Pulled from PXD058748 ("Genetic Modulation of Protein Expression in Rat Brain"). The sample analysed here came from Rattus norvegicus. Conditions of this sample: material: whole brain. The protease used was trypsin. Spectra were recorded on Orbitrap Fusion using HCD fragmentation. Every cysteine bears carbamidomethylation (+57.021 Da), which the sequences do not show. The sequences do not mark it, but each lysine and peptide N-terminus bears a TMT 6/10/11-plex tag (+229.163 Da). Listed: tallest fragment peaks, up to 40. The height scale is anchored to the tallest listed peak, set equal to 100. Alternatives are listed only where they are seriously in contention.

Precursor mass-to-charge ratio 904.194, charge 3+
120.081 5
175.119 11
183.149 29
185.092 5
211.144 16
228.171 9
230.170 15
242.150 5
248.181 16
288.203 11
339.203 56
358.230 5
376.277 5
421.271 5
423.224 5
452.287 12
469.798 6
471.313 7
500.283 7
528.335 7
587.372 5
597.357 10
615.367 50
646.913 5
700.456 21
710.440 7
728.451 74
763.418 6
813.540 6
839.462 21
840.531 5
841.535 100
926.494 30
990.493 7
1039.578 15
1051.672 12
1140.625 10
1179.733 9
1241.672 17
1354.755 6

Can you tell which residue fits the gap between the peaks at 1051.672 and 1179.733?
Subtraction gives 128.061, which matches the residue mass of glutamine (Q) (128.059).

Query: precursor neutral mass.
2709.560 Da. Working: subtract the proton mass 1.00728 from the m/z, then multiply by 3.

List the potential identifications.
AGLGSIIPLQLLTTLSPLEM[+15.9949]ELR
Probability: 99%

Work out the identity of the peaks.
175.119 y1, 288.203 y2, 990.493 y8, 358.230 b2, 471.313 b3, 528.335 b4, 615.367 b5, 728.451 b6, 841.535 b7, 1051.672 b9, 1179.733 b10, 500.283 y4-CH4SO, 839.462 y7-CH4SO, 926.494 y8-CH4SO, 1039.578 y9-CH4SO, 1140.625 y10-CH4SO, 1241.672 y11-CH4SO, 1354.755 y12-CH4SO, 597.357 b5-H2O, 710.440 b6-H2O, 587.372 a5, 700.456 a6, 813.540 a7, 183.149 int IP-CO, 185.092 int SP, 211.144 int IP, 242.150 int LQ, 339.203 int PLQ, 452.287 int IPLQ, 230.170 tag ion

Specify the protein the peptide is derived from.
HECT domain E3 ubiquitin protein ligase 4 (Hectd4, A0A8I5ZZM0), residues 4352 to 4374 (shared; other genes: 1).

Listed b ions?
b2, b3, b4, b5, b6, b7, b9 and b10.

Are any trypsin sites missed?
No missed cleavages.